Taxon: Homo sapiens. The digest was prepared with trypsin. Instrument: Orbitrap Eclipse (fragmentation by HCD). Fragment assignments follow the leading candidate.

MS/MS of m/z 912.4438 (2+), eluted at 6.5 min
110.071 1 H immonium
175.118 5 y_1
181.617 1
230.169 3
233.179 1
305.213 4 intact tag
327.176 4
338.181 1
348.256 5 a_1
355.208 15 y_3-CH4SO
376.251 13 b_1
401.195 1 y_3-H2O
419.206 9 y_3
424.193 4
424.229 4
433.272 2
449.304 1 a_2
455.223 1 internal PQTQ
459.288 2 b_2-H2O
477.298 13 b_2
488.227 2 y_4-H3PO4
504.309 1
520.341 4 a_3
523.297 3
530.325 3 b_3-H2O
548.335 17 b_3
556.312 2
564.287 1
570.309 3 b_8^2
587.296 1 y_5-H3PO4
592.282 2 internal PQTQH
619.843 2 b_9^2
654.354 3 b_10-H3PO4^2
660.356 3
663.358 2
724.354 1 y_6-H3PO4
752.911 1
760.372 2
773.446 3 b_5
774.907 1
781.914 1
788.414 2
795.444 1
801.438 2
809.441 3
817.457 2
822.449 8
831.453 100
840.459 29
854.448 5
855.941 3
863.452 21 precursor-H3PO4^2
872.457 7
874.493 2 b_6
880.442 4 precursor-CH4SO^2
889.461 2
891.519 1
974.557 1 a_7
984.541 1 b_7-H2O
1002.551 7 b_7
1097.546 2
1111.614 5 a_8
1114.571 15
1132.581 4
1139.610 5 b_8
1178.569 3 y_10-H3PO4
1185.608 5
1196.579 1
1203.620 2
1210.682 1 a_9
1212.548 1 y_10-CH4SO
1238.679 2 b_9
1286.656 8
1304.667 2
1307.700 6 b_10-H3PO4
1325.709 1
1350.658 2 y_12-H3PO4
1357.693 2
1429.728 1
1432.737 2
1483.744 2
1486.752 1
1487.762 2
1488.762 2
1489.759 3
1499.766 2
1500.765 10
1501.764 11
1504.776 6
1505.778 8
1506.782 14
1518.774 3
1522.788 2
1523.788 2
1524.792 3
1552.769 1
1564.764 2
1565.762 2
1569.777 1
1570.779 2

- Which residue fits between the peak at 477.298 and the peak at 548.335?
  Gap of 71.037 observed, consistent with residue mass 71.037 for alanine (A).

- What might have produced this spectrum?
  1) [+304.2071]-ATAPQTQHVS[+79.9663]PM[+15.9949]R, probability 99%